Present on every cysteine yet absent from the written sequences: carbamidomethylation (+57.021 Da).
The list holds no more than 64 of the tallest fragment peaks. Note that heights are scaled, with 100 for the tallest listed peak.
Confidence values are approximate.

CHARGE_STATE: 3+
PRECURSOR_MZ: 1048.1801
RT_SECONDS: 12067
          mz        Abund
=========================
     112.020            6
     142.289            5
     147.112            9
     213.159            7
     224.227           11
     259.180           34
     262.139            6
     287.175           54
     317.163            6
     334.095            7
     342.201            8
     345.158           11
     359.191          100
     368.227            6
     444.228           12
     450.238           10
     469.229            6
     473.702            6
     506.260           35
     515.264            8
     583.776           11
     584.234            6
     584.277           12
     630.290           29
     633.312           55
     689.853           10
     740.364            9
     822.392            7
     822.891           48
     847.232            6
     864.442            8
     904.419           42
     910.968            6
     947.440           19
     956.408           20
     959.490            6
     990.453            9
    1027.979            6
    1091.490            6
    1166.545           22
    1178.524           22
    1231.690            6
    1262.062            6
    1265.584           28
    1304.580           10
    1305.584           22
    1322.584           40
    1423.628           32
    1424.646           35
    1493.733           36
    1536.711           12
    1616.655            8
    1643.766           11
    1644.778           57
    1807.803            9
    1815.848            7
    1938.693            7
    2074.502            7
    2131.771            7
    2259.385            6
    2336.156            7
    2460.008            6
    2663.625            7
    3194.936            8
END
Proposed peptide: GVGMVADPDNPLVLDILTGSSTSYSFFPDK (99%)
Modified residues: none; Formula: C141H216N32O47S; Precursor mass error: -1.0 ppm; Share of listed intensity explained: 44%; Bond coverage: 19 of 29; From protein: Dolichyl-diphosphooligosaccharide--protein glycosyltransferase 48 kDa subunit (DDOST, P39656); Taxon: Homo sapiens; Measured neutral mass: 3141.518 Da; Order taken from the database: G1-M4, P8-N10, P11-L12, V13-D15, S23-Y24, S25-F26
Peak annotations: y3 359.191 | y12 1322.584 | b15 1493.733 | y4 506.260 | y13 1423.628 | b7 630.290 | y11 1265.584 | b12 1166.545 | y10 1178.524 | b10 956.408 | b5 444.228 | y14 1536.711 | b4 345.158 | y12-H2O 1304.580 | y1 147.112 | y8 990.453 | y6 740.364 | int(LDI) 342.201 | b6 515.264 | int(LV) 213.159 | a4 317.163 | y2 262.139 | y9 1091.490

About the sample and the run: The sample comes from Homo sapiens. Sample conditions: material: cells; strain: 143B.TK- and its rho0 derivative (mixed); method: SILAC labelling, Q Exactive; silac mix: rho0 cells versus parental 143B.TK- cells; fraction: pH 3. The enzyme used for digestion was trypsin. Tandem mass spectra were obtained by HCD.